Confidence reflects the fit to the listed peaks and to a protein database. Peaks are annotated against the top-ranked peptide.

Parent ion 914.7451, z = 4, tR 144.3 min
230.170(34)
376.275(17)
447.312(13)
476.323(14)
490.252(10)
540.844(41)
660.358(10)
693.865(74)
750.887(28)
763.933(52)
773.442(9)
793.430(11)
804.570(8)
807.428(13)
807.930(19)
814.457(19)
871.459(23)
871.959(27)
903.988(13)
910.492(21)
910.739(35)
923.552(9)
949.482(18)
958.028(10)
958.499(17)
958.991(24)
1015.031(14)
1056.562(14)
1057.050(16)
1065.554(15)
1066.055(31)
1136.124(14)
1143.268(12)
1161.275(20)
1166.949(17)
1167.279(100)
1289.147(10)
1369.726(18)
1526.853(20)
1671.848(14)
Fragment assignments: 376.275 is y1 +K[TMT6plex], 447.312 is y2 +A, 804.570 is y3 +K[TMT6plex], 476.323 is y4^2 +F, 540.844 is y5^2 +E, 1526.853 is y9, 763.933 is y9^2, 814.457 is y10^2 +T, 958.028 is y13^2 +SSL, 490.252 is b2 +[TMT6plex]-ME, 660.358 is b4 +AV, 773.442 is b5 +L, 693.865 is b10^2, 750.887 is b11^2 +N, 807.428 is b12^2 +L, 871.459 is b13^2 +Q, 1015.031 is b16^2 +SSL, 1065.554 is b17^2 +T, 949.482 is b15-18^2, 1057.050 is b17-17^2, 910.492 is parent-17^4, 230.170 is intact tag, 807.930 is b12^2 M+1, 871.959 is b13^2 M+1, 910.739 is parent-17^4 M+1, 1066.055 is b17^2 M+1
Candidate: [TMT6plex]-MEAVLRENVDNLQSSLTPYADEFK[TMT6plex]AK[TMT6plex]
Estimated confidence: 99%
Modified residues: a TMT 6/10/11-plex tag on the N-terminus, a TMT 6/10/11-plex tag on K24 and a TMT 6/10/11-plex tag on K26; Formula: C153[13C]12H266N37[15N]3O50S; Mass error: -0.6 ppm; Intensity explained: 67%; Backbone bonds with an ion: 14 of 25; Source protein: Apolipoprotein A-IV (APOA4, M3W955); Precursor neutral mass: 3654.951 Da

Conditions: The sample was taken from Felis catus. Sample details: material: kidney medulla. Protein digestion was performed with trypsin. Note that the instrument was Orbitrap Fusion Lumos.